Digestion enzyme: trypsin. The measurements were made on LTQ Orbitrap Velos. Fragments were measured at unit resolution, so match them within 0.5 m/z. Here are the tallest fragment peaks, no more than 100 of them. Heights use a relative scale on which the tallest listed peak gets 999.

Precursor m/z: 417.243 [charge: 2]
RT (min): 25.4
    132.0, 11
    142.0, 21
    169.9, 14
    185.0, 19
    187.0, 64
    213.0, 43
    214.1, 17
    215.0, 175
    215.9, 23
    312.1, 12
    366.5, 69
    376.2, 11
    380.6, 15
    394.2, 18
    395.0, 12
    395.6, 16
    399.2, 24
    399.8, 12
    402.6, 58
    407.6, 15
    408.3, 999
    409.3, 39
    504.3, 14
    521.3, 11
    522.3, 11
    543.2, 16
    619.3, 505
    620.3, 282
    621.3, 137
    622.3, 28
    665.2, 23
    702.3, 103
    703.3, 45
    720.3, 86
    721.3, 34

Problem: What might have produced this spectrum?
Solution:
1. LTDKPFL (0.99)

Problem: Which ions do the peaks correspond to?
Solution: [(408.3, "precursor-H2O^2"), (619.3, "y5"), (215.0, "b2"), (702.3, "b6"), (720.3, "y6"), (187.0, "a2"), (721.3, "y6 iso1")]

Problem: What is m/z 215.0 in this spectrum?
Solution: m/z 215.0 is assigned as b2, that is, the first 2 residues (LT), charge 1+.

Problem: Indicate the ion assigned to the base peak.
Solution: The peak at m/z 408.3 is precursor-H2O^2: the whole peptide after loss of water.

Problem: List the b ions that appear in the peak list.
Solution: b2 and b6.